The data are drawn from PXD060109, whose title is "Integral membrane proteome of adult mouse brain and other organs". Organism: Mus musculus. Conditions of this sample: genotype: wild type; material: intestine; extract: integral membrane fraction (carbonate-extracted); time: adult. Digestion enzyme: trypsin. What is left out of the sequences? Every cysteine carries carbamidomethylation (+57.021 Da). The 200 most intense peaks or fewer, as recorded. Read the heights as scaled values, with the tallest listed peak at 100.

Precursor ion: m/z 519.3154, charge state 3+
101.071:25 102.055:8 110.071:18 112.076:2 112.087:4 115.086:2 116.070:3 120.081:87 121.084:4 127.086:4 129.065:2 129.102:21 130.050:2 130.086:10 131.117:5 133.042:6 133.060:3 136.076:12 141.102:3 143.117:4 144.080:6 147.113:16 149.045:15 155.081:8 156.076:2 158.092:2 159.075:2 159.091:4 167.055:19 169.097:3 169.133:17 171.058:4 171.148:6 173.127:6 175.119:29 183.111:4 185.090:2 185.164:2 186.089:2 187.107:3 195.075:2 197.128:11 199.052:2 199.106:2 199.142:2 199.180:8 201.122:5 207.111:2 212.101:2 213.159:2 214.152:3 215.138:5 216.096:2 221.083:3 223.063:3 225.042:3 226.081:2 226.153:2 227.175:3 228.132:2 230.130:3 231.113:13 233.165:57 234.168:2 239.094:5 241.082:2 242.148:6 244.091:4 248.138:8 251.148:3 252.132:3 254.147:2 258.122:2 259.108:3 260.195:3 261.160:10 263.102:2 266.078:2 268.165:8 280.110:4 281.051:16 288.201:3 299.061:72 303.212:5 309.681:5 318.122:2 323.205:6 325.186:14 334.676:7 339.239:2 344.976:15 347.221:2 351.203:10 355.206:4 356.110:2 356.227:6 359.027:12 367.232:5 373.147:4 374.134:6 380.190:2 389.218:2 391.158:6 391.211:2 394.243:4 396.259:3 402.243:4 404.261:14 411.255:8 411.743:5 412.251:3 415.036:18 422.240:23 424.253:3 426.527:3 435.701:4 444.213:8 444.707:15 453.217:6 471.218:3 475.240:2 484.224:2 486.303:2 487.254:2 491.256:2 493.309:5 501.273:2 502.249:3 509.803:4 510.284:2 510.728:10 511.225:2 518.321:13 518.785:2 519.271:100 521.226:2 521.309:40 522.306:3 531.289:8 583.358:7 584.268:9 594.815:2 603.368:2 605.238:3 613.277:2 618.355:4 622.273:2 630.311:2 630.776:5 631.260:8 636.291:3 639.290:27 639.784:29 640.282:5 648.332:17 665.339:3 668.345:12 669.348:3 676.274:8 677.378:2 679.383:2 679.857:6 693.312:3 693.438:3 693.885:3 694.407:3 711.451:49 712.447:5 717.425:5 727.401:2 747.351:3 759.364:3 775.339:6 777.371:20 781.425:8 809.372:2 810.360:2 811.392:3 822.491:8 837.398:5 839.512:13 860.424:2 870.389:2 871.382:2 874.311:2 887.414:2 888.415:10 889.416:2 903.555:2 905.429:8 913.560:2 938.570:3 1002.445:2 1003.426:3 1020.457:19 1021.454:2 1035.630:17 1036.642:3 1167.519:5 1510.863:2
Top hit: PGPVAVPVQPTRPIK - high
Elemental formula: C72H122N20O18; Theoretical neutral mass: 1554.9246 Da; Explained intensity: 20%; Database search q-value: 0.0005; Stretches of unproven order: P1-G2, P10-P13
Assigned peaks: 101.071 = Q immonium | 112.087 = R-NH3 immonium | 127.086 = a2 | 129.102 = y1-H2O | 130.086 = y1-NH3 | 147.113 = y1 | 155.081 = b2 | 252.132 = b3 | 260.195 = y2 | 323.205 = a4 | 339.239 = y3-H2O | 347.221 = y6-H2O++ | 351.203 = b4 | 356.227 = y6++ | 394.243 = a5 | 411.255 = y7-H2O++ | 411.743 = y7-NH3++ | 422.240 = b5 | 493.309 = a6 | 509.803 = y9-NH3++ | 521.309 = b6 | 603.368 = y11++ | 618.355 = b7 | 693.438 = y6-H2O | 711.451 = y6 | 717.425 = b8 | 822.491 = y7-NH3 | 839.512 = y7 | 938.570 = y8 | 1035.630 = y9